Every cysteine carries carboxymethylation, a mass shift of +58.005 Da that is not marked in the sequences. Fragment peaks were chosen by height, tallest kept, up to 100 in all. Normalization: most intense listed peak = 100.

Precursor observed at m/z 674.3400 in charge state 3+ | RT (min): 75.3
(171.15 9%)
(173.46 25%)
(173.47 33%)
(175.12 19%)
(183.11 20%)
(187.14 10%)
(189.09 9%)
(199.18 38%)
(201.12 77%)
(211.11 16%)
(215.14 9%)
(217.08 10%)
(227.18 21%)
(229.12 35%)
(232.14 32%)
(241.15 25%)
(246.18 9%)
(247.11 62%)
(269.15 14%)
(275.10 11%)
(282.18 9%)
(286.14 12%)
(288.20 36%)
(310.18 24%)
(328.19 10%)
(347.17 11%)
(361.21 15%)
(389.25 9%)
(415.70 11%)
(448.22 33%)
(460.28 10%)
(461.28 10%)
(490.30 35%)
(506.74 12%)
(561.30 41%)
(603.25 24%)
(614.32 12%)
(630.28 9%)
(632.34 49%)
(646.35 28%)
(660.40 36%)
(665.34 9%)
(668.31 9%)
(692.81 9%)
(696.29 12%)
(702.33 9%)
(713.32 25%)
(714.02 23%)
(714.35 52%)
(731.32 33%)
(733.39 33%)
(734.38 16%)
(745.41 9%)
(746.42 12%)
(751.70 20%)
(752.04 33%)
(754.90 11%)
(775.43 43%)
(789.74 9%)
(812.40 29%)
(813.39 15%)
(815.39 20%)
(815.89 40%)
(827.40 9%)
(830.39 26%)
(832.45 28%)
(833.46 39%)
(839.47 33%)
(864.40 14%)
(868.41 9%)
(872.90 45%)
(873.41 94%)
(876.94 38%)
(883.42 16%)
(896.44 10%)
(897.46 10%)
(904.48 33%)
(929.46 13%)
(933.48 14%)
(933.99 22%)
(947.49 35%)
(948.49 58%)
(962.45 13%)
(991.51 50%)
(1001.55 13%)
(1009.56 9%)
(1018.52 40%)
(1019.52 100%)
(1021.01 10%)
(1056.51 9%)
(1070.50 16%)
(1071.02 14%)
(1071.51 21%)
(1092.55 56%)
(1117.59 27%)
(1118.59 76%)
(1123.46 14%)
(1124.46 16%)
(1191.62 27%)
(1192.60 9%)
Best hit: QAESDSLVVTSEDGITTIR [firm, 99%]
Elemental formula: C83H141N23O35
Precursor mass error: +1.1 ppm
Cleavages seen: 11 of 18
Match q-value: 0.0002
Order taken from the database: Q1-L7, G14-I15
What each peak is:
  175.12 y1
  288.20 y2
  389.25 y3
  490.30 y4
  660.40 y6
  775.43 y7
  904.48 y8
  991.51 y9
  1092.55 y10
  1191.62 y11
  731.32 b7
  830.39 b8
  929.46 b9
Another precursor seems to contribute: EVVADSVWVDVK/2 at m/z 673.35, with b2 229.12, y2 246.18, b3 328.19, y3 361.21, y4 460.28, y5 646.35, y7 832.45, y8 947.49, y9 1018.52, y10 1117.59

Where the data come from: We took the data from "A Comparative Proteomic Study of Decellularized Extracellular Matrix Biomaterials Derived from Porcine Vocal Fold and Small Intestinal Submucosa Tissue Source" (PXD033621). The sample was obtained from Sus scrofa. Enzymatic digestion was performed using trypsin. The instrument was Orbitrap Fusion.